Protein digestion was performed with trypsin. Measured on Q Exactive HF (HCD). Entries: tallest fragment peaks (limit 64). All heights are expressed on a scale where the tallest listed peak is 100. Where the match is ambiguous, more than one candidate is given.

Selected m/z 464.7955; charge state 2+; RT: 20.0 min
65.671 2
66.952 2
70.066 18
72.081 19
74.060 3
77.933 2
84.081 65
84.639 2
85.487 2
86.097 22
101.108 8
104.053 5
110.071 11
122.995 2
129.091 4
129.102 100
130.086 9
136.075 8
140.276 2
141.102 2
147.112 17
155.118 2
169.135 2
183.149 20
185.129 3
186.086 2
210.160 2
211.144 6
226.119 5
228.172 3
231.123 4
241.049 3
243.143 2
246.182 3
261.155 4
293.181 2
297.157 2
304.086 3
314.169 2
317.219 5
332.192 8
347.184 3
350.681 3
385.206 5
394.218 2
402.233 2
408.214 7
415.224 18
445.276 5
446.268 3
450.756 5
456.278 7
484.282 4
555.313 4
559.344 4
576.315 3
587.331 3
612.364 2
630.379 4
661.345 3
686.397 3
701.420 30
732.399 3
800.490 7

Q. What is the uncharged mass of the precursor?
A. Using (m/z − 1.00728) × 2, the mass is 927.576 Da.

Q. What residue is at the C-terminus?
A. Lysine, written K.

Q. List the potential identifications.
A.
1) KVAALEAVK, 0.99

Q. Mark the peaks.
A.
72.081 → Imm-V
84.081 → Imm-K-NH3
86.097 → Imm-L/I
101.108 → a1
129.102 → y1-H2O
130.086 → y1-NH3
147.112 → y1
210.160 → b2-H2O
211.144 → b2-NH3
228.172 → b2
246.182 → y2
314.169 → internal-ALE
317.219 → y3
385.206 → internal-AALE
446.268 → y4
456.278 → prec-NH3++
559.344 → y5
612.364 → b6
630.379 → y6
701.420 → y7
800.490 → y8

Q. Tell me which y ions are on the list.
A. y1, y2, y3, y4, y5, y6, y7 and y8.

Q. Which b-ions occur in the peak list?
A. b2 and b6.

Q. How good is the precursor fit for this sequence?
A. We calculate m/z 464.7949, so the error is +1.2 ppm.